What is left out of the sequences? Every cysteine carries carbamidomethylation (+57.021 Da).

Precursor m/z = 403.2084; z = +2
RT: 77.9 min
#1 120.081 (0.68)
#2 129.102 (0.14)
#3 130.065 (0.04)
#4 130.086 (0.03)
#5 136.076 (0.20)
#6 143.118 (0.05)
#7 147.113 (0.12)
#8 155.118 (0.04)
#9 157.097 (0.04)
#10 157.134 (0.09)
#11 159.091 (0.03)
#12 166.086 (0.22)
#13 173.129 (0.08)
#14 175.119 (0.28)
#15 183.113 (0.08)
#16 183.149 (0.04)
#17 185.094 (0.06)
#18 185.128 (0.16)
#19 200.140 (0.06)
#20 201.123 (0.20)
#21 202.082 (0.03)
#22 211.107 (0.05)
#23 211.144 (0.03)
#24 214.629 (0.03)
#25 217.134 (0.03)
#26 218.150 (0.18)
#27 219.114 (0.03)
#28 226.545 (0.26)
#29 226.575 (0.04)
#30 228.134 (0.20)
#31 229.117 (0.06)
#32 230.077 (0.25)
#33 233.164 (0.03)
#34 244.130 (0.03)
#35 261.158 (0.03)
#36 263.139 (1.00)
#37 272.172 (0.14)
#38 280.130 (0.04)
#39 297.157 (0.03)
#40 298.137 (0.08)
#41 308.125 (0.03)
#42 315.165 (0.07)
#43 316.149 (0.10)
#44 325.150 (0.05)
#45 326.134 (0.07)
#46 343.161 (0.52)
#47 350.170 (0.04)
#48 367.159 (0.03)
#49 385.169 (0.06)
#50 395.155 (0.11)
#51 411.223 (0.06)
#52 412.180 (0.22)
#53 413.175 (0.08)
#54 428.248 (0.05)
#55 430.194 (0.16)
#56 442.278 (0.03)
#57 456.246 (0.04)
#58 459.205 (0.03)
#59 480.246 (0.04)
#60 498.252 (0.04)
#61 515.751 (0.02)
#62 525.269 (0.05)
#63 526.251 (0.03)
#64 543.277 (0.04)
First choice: INDLSPF
Match confidence: 0.95
Molecular formula: C37H56N8O12
Calculated mass: 804.4018 Da
Backbone bonds with an ion: 5 of 6
Species: Fervidobacterium pennivorans
Annotation:
mz,ion
120.08,F immonium
166.09,y1
173.13,internal LS-CO
183.11,internal LS-H2O
200.14,a2
201.12,internal LS
202.08,internal ND-CO
211.11,b2-NH3
228.13,b2
229.12,internal DL
230.08,internal ND
263.14,y2
315.17,a3
316.15,internal DLS
325.15,b3-H2O
326.13,b3-NH3
343.16,b3
350.17,y3
428.25,a4
430.19,internal NDLS
456.25,b4
525.27,b5-H2O
526.25,b5-NH3
543.28,b5

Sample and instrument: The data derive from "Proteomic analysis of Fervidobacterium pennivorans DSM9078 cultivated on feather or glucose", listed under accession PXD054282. Material from Fervidobacterium pennivorans DSM 9078 was analysed. Experimental condition: strain: DSM 9078; genome: CP003260. Enzymatic digestion was performed using trypsin. Instrument | Orbitrap Exploris 480.